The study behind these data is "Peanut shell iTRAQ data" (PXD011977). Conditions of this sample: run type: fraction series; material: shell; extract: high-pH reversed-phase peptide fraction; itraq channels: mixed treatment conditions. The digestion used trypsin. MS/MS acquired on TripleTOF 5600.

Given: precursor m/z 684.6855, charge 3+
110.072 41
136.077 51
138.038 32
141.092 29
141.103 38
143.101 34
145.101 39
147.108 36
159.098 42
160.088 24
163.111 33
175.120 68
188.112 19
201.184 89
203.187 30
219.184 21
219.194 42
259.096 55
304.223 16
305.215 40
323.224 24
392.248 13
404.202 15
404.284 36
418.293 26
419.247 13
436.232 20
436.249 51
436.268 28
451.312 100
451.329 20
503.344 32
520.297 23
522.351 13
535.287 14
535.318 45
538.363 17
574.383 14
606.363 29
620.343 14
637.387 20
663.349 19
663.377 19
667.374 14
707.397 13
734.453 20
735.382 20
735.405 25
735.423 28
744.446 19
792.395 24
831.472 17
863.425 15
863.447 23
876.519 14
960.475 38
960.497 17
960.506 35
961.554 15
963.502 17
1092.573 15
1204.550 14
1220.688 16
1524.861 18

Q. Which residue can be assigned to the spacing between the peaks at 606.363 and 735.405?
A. The two peaks differ by 129.042; this matches glutamate (E), residue mass 129.043.

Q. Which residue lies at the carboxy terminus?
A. The residue is arginine (R).

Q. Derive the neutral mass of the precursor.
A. A neutral mass of 2051.035 Da follows from (m/z − 1.00728) × 3.

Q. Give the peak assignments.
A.
175.12 → y1
663.35 → y5
792.40 → y6
863.45 → y7
960.50 → y8
1204.55 → y10
436.25 → b1
535.32 → b2
606.36 → b3
735.41 → b4
963.50 → b6
1092.57 → b7
305.22 → whole tag

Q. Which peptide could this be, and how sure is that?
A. (+304.21)-MVAELDEPAEQNFVR
P(correct): 99%

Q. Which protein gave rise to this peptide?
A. magnesium chelatase (Ahy_B02g060283, A0A445AIA6), residues 1113 to 1127 (shared; other genes: 1).

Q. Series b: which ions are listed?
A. b1, b2, b3, b4, b6 and b7.

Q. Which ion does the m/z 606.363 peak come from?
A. Ion: b3. m/z: 606.363. Corresponds to the first 3 residues (MVA), charge 1+.

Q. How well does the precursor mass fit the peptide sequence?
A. The expected m/z is 684.6840, making the error +2.3 ppm.